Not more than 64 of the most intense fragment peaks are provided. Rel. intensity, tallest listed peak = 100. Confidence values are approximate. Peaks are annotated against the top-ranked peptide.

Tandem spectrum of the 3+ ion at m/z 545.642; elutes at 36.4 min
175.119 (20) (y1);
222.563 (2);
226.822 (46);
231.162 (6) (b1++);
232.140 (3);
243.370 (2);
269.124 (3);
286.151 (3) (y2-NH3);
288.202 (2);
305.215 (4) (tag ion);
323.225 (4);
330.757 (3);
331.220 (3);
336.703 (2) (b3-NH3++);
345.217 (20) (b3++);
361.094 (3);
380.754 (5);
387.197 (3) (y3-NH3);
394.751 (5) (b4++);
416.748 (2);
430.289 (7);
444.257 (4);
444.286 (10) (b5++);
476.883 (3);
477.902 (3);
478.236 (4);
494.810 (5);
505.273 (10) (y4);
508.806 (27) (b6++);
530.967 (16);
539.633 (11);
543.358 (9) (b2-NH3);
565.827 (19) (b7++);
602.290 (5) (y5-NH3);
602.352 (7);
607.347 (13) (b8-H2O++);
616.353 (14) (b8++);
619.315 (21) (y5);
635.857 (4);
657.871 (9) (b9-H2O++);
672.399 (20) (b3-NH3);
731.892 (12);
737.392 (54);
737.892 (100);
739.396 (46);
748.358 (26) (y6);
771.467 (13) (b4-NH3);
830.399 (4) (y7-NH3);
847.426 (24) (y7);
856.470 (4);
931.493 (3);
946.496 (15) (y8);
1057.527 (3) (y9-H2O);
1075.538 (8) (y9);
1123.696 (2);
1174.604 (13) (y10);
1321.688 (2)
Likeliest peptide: [TMTpro]-RVEVVENTTQR, probability 0.99
Molecular formula: C62[13C]7H120N20[15N]2O23; Monoisotopic mass: 1633.9072 Da; Share of listed intensity explained: 47%; Cleavages seen: 9 of 10; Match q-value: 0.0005; From protein: histidine kinase (Bd1571, Q6MMQ5); Species: Bdellovibrio bacteriovorus; Observed mass: 1633.904 Da; Order not fixed by the main ion series: T9-Q10

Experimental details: The sample under study is from Bdellovibrio bacteriovorus HD100. The protein sample was treated with trypsin for digestion. For these measurements the instrument was Orbitrap Fusion Lumos.